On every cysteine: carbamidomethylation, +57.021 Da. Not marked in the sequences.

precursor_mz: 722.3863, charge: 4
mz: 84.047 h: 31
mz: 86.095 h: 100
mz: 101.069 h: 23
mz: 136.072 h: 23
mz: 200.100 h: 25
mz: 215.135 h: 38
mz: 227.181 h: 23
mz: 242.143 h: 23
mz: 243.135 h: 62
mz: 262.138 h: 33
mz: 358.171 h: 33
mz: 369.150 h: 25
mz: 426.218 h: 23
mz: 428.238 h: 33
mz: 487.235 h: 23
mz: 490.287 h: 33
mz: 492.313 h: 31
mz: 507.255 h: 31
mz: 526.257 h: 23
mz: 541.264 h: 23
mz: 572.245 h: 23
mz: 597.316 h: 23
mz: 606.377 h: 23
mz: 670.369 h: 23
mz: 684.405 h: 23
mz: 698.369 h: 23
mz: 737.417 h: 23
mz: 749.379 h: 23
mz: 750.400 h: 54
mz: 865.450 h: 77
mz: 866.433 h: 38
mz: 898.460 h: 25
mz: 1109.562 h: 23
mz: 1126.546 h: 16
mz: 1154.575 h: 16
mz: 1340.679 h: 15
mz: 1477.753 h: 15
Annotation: 492.31 [y4], 750.40 [y7 +GSN], 865.45 [y8 +D], 243.14 [b2 +LE], 1126.55 [b10], 898.46 [b16^2], 1109.56 [b10-NH3], 215.14 [a2], 358.17 [int. GSNV], 86.10 [imm. L/I], 101.07 [imm. Q]
Proposed sequence: LEAQLTENNIVKEELALLDGSNVVFK (uncertain, 60%)
Measured neutral mass: 2885.516 Da

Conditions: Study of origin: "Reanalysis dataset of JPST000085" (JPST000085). This one is from Homo sapiens. The sample: strain: 585A1 induced pluripotent stem cell line; material: cells. The peptides result from digestion with trypsin. Spectra from TripleTOF 5600.